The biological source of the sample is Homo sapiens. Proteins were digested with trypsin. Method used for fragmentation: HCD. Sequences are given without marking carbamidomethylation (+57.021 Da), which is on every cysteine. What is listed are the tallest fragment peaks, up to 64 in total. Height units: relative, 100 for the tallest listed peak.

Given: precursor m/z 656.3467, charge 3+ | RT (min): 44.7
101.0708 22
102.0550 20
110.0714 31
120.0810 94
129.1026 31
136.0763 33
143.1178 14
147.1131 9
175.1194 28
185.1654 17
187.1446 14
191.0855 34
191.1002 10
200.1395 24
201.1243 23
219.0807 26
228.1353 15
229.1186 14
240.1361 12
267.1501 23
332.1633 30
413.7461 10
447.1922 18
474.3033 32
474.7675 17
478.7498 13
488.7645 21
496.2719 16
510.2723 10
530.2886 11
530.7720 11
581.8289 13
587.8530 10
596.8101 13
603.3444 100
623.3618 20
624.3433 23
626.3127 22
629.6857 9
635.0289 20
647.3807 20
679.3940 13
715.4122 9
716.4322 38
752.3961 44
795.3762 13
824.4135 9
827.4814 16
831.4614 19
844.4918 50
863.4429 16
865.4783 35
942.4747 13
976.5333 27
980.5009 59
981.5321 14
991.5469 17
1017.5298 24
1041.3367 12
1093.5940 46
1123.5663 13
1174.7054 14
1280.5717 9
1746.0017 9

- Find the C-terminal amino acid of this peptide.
  R = arginine.

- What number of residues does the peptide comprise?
  It has 16 residues.

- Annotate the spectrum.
  m/z 175.12: y(1)
m/z 474.30: y(4)
m/z 603.34: y(5)
m/z 716.43: y(6)
m/z 844.49: y(7)
m/z 496.27: y(8)^2
m/z 129.10: b(2)^2
m/z 863.44: b(7)
m/z 488.76: b(8)^2
m/z 1123.57: b(9)
m/z 626.31: b(10)^2
m/z 413.75: y(7)-H2O^2
m/z 332.16: int(ALM(ox))
m/z 447.19: int(DALM(ox))
m/z 101.07: immonium Q
m/z 102.06: immonium E
m/z 136.08: immonium Y

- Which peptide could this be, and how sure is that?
  1. KKQYEDALM(ox)QLESVLR	confident

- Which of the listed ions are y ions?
  y1, y4, y5, y6, y7 and y8.

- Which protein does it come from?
  Cytochrome P450 20A1 (CYP20A1, Q6UW02), residues 221 to 236.

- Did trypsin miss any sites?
  missed=2; after K1 and K2.

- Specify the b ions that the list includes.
  b2, b7, b8, b9 and b10.